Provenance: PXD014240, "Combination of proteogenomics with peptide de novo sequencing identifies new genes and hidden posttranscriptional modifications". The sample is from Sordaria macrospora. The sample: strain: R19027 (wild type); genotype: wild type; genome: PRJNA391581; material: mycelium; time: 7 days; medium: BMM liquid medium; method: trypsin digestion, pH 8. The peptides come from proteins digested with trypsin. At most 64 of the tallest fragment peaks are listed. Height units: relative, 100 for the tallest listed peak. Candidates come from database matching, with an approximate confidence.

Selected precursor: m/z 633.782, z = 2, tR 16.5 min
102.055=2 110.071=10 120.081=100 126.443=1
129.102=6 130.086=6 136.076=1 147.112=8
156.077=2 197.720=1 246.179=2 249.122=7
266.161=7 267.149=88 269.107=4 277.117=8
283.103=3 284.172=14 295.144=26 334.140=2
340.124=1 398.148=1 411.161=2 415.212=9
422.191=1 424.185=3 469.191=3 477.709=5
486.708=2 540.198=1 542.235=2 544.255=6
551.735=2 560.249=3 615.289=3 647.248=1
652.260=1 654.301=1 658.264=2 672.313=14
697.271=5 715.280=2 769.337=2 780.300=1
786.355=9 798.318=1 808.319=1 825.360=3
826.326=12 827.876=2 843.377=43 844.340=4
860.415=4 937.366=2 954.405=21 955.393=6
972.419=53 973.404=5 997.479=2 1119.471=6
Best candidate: FFEGNGAEMHK 0.99
PTMs: none
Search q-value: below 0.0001
Protein: hydroxyacylglutathione hydrolase (SMACR_02597, A0A8S9A722)
Taxon: Sordaria macrospora
Fragment annotation:
102.055 imm. E
110.071 imm. H
120.081 imm. F
129.102 y1-H2O
130.086 y1-NH3
147.112 y1
249.122 internal FE-CO
266.161 y2-H2O
267.149 a2
269.107 internal MH
277.117 internal FE
284.172 y2
295.144 b2
334.140 internal FEG
398.148 internal EMH
415.212 y3
422.191 y8^2
424.185 b3
477.709 y9-H2O^2
486.708 y9^2
544.255 y4
560.249 y10^2
615.289 y5
654.301 y6-H2O
672.313 y6
769.337 y7-NH3
786.355 y7
825.360 y8-H2O
843.377 y8
954.405 y9-H2O
955.393 y9-NH3
972.419 y9